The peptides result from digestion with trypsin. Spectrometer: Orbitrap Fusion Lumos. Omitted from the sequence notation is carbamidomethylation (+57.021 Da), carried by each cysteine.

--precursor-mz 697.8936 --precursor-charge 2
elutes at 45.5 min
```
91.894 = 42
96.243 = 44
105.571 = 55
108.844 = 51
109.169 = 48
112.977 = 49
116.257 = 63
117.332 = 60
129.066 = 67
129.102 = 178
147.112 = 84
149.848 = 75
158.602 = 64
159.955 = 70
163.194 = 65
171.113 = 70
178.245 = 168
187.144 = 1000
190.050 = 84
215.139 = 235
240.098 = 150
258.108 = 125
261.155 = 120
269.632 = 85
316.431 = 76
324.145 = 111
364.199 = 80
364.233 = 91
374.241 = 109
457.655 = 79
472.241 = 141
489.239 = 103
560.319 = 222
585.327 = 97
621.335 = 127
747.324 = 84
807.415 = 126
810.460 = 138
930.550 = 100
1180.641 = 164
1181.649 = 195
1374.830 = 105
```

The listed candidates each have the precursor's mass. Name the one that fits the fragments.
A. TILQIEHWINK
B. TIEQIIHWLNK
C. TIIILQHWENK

B (TIEQIIHWLNK). Matches among the b and y ions: 6 for A, 9 for B and 4 for C.

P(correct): 99%
Fragment ions:
* 129.102 = y1-H2O
* 147.112 = y1
* 187.144 = a2
* 215.139 = b2
* 240.098 = internal EQ-H2O
* 258.108 = internal EQ
* 261.155 = y2
* 324.145 = internal HW
* 364.233 = internal IIH
* 374.241 = y3
* 472.241 = b4
* 560.319 = y4
* 585.327 = b5
* 810.460 = y6
* 1180.641 = y9
* 1181.649 = y9 iso1